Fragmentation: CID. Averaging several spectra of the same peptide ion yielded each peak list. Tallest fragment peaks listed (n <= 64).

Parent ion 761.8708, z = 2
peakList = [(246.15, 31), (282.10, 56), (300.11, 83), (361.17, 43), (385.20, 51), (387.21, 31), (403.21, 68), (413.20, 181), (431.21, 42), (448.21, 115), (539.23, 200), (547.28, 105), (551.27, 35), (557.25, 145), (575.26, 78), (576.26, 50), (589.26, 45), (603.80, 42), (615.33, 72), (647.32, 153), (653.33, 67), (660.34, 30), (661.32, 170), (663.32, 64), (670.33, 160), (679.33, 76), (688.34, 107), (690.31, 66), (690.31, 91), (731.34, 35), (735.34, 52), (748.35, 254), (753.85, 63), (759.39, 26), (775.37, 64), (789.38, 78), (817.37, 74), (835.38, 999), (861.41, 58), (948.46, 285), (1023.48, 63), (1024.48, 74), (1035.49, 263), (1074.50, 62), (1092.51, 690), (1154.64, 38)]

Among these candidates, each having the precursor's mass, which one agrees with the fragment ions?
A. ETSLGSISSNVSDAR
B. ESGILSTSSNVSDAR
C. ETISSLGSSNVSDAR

Selected: A, ETSLGSISSNVSDAR. Looking at matched b and y ions, we get 14 for A, 10 for B and 11 for C.

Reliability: secure, 99%
Fragment ions: {"246.15": "y2 +AR", "361.17": "y3 +D", "448.21": "y4 +S", "547.28": "y5 +V", "661.32": "y6 +N", "748.35": "y7 +S", "835.38": "y8 +S", "948.46": "y9 +I", "1035.49": "y10 +S", "1092.51": "y11 +G", "431.21": "b4", "575.26": "b6 +GS", "688.34": "b7 +I", "775.37": "b8 +S", "817.37": "y8-H2O", "1074.50": "y11-H2O", "300.11": "b3-H2O", "413.20": "b4-H2O", "557.25": "b6-H2O", "670.33": "b7-H2O", "660.34": "a7", "576.26": "b6 M+1"}